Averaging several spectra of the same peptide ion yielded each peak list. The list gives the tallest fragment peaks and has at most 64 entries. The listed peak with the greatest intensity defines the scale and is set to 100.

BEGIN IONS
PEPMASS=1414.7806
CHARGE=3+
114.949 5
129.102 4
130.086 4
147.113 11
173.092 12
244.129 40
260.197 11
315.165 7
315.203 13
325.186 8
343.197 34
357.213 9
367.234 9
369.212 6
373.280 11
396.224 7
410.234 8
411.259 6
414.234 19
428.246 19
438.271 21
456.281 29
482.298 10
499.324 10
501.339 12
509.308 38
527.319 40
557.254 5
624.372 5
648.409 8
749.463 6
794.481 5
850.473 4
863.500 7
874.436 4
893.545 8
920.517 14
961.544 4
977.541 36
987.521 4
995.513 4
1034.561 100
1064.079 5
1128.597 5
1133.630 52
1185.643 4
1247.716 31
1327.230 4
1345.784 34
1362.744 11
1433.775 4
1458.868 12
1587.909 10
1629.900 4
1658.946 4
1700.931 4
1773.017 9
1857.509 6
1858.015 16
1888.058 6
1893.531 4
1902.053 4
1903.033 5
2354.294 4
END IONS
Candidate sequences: {"TAAVLAPLGVSVTGIHSVVDPVAAIEN(+0.98)AEIVIVGGGN(+0.98)TFQLLK": "very likely"}
PTMs: deamidation on N27 and deamidation on N37 | Chemical formula: C192H317N47O60 | Calculated monoisotopic mass: 4241.3199 Da | Protein's organism: Escherichia coli | Order taken from the database: T1-A2, L8-G9, S11-V19, P21-T38
Matched peaks:
ion	m/z
b6	527.319
b3	244.129
b6-H2O	509.308
b4	343.197
b5	456.281
b5-H2O	438.271
a4	315.203
b2	173.092
y4	501.339
y1	147.113
y2	260.197
y3	373.280
a6	499.324
b19	1773.017
int. LGVS	357.213
int. PLGV	367.234
b10	893.545
y5	648.409
b4-H2O	325.186
b20	1888.058
b9	794.481
b7	624.372
y1-NH3	130.086
y1-H2O	129.102

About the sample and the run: The sample was taken from Escherichia coli. Precursor fragmentation: HCD.